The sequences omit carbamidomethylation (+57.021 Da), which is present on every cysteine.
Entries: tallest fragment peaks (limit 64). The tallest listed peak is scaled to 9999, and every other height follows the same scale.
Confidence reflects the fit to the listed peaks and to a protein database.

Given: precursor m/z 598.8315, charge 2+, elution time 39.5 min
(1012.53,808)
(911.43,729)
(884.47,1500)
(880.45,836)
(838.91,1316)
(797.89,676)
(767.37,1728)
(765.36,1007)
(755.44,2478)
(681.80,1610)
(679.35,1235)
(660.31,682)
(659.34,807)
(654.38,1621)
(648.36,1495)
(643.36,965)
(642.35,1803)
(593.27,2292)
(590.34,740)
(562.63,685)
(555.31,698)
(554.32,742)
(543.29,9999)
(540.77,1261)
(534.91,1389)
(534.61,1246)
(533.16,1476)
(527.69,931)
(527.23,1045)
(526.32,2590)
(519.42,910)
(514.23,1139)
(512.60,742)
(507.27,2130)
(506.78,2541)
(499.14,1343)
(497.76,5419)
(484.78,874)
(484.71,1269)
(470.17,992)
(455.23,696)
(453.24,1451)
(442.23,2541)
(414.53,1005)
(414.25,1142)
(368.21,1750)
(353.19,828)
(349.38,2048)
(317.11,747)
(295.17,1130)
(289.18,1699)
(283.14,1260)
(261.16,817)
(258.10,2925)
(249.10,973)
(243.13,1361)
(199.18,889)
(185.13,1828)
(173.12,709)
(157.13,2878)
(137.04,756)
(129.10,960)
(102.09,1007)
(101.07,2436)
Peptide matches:
1. ALQELVPNANK 0.90
Monoisotopic mass: 1195.6561 Da
Backbone bonds with an ion: 6 of 10
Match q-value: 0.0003
Observed mass: 1195.648 Da
Fragment annotation:
m/z 543.29: y5
m/z 497.76: y9-H2O^2
m/z 157.13: a2
m/z 442.23: b4
m/z 506.78: y9^2
m/z 755.44: y7
m/z 185.13: b2
m/z 642.35: y6
m/z 654.38: b6
m/z 884.47: y8
m/z 283.14: int PNA
m/z 129.10: y1-H2O
m/z 261.16: y2
m/z 1012.53: y9
m/z 554.32: y10-H2O^2
m/z 555.31: b5

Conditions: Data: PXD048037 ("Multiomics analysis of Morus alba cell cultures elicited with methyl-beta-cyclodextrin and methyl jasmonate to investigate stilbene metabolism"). The sample was obtained from Morus alba. Sample details: material: suspension culture cells; extract: total protein, phenol extraction, tryptic digest. The proteins underwent trypsin digestion. The instrument was 6550 iFunnel Q-TOF LC/MS, and the fragmentation method was CID.